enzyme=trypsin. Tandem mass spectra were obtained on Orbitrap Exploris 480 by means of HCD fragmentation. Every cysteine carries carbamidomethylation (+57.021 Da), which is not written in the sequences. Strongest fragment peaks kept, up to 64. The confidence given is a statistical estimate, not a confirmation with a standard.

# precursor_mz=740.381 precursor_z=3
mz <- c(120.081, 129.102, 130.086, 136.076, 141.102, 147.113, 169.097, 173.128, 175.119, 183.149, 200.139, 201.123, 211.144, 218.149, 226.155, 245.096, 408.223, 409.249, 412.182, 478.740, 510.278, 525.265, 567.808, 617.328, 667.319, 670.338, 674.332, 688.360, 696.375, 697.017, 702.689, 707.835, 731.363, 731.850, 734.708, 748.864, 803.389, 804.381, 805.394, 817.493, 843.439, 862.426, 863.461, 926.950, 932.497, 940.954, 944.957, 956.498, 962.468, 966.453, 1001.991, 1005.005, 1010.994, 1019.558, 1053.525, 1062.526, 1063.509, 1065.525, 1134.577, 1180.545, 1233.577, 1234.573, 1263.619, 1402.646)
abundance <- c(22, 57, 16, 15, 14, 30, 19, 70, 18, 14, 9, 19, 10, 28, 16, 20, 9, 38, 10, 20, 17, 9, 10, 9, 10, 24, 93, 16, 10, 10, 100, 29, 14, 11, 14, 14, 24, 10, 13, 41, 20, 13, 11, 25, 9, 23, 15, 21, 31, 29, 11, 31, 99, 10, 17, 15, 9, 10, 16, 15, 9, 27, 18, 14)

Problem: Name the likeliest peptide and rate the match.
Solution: LPKDNQFLEDSDPNKFIAK
Assignment confidence: 0.99

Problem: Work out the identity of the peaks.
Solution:
- immonium F, 120.081
- y1-H2O, 129.102
- y1-NH3, 130.086
- y1, 147.113
- a2, 183.149
- y2-H2O, 200.139
- y2-NH3, 201.123
- b2, 211.144
- y2, 218.149
- y7++, 409.249
- y9++, 510.278
- y17+++, 670.338
- y18+++, 702.689
- precursor-NH3+++, 734.708
- y7, 817.493
- b7, 843.439
- y16++, 940.954
- b16++, 944.957
- y17++, 1005.005
- y9, 1019.558
- y18++, 1053.525
- y10, 1134.577
- y11, 1263.619
- b12, 1402.646
Probably co-isolated: SIPAENITSKDVYDAAVQGDK, charge 3, m/z 741.04; its peaks: y6 617.328, y7 688.360, y8 803.389, y9 966.453, y10 1065.525, y11 1180.545